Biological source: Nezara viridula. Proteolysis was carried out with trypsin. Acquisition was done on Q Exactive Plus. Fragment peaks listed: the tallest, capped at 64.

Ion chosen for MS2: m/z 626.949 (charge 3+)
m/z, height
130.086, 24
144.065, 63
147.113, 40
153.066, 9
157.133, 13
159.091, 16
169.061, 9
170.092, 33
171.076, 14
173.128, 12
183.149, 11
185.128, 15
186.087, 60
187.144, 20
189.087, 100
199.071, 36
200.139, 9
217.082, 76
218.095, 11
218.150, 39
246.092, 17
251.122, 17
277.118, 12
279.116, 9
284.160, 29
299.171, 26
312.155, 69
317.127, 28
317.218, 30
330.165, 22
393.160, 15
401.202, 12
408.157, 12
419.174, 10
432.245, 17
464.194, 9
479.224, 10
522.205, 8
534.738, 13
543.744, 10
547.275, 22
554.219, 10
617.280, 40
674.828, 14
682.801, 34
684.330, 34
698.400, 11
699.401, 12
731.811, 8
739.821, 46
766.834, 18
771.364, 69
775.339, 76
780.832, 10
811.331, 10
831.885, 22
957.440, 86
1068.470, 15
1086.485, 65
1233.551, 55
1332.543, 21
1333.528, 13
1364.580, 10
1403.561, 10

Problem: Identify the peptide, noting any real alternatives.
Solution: DTIANMFEWSHDDVAK (confidence 0.99)

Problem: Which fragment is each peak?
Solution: 130.09 y1-NH3; 147.11 y1; 157.13 IA-CO internal; 159.09 imm W; 185.13 IA internal; 186.09 AN internal; 189.09 a2; 199.07 b2-H2O; 200.14 y2-H2O; 217.08 b2; 218.10 NM-CO internal; 218.15 y2; 246.09 NM internal; 251.12 MF-CO internal; 277.12 FE internal; 279.12 MF internal; 299.17 IAN internal; 312.16 b3-H2O; 317.13 ANM internal; 317.22 y3; 330.17 b3; 393.16 NMF internal; 401.20 b4; 408.16 MFE internal; 432.25 y4; 464.19 ANMF internal; 479.22 y8^2; 522.21 NMFE internal; 534.74 y9-H2O^2; 543.74 y9^2; 547.28 y5; 617.28 y10^2; 682.80 y11^2; 684.33 y6; 739.82 y12^2; 766.83 y13-NH3^2; 771.36 y7; 775.34 y13^2; 831.89 y14^2; 957.44 y8; 1068.47 y9-H2O; 1086.49 y9; 1233.55 y10; 1364.58 y11

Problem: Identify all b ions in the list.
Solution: b2, b3 and b4.

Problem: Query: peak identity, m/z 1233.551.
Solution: The ion observed at m/z 1233.551 is y10. It represents the last 10 residues (FEWSHDDVAK), charge 1+.

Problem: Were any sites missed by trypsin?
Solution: Missed sites: 0.